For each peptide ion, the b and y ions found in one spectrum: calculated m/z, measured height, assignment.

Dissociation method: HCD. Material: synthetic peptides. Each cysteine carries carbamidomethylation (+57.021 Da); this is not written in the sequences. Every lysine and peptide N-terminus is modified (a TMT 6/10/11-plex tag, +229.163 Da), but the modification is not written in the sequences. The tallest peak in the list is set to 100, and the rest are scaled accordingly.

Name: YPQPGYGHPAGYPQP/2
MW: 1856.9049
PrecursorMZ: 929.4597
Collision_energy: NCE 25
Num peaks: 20
341.1819 53 y3+
393.2336 21 b1+
504.2453 3 y4+
565.2850 8 b8++
618.3448 9 b3+
649.3300 10 b10++
677.8407 10 b11++
729.3566 24 y7+
733.3466 3 y14++
759.3724 62 b12++
807.8987 6 b13++
871.9280 100 b14++
935.4824 5 b6+
992.5039 4 b7+
1129.5629 31 b8+
1240.5746 4 y12+
1297.6527 4 b10+
1354.6742 4 b11+
1465.6859 11 y14+
1517.7374 26 b12+

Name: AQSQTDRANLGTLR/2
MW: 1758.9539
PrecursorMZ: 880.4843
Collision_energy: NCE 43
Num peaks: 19
175.1190 100 y1+
288.2030 12 y2+
301.2073 69 b1+
389.2507 6 y3+
429.2659 55 b2+
446.2722 14 y4+
450.7723 13 y8++
508.7697 6 b7++
516.2979 20 b3+
559.3562 6 y5+
601.3098 9 b9++
644.3565 33 b4+
657.8518 6 b10++
673.3992 8 y6+
736.8864 6 b12++
744.4363 32 y7+
793.4284 5 b13++
860.4312 38 b6+
900.5374 10 y8+

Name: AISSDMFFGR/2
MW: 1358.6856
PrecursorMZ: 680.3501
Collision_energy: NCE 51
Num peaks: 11
175.1190 65 y1+
232.1404 16 y2+
301.2073 73 b1+
379.2088 10 y3+
414.2914 30 b2+
501.3234 15 b3+
526.2772 6 y4+
588.3555 10 b4+
657.3177 20 y5+
703.3824 100 b5+
834.4229 5 b6+